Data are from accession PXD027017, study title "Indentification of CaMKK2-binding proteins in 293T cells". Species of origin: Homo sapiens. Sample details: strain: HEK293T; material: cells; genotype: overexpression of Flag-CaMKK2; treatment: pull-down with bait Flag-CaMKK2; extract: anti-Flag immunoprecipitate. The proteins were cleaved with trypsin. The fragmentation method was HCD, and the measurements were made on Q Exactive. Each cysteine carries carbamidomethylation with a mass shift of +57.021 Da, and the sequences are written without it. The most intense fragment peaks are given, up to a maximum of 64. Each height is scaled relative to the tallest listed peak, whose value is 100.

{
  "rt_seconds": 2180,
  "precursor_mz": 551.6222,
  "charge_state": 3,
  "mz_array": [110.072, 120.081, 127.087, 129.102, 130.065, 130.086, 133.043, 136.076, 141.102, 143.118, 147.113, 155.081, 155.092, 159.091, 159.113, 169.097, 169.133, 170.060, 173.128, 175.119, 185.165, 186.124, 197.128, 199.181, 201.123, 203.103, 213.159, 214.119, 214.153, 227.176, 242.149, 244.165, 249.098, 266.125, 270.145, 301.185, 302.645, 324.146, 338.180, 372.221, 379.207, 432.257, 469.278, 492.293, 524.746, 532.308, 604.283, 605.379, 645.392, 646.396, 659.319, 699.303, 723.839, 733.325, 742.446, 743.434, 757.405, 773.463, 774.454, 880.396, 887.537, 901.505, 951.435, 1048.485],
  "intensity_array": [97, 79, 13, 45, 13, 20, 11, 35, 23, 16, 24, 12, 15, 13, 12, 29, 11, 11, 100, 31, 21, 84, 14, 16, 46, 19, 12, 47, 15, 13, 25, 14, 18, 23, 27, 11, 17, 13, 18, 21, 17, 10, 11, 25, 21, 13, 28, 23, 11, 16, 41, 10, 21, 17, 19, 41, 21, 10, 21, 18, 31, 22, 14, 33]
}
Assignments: 175.12: y1, 338.18: y2, 604.28: y4, 302.65: y4(2+), 733.33: y5, 880.40: y6, 951.44: y7, 1048.49: y8, 524.75: y8(2+), 266.13: b2, 379.21: b3, 492.29: b4, 605.38: b5, 773.46: b7, 249.10: b2-17, 110.07: H immonium, 120.08: F immonium, 136.08: Y immonium
Likeliest peptide: HQLILPAFEHEYR (0.99)
Mods: none | Elemental formula: C77H113N21O20 | Precursor mass error: -1.4 ppm | Protein match: mRNA (2'-O-methyladenosine-N(6)-)-methyltransferase (PCIF1, Q9H4Z3) | Residues: 607-619 | Stretches of unproven order: H1-Q2, H10-E11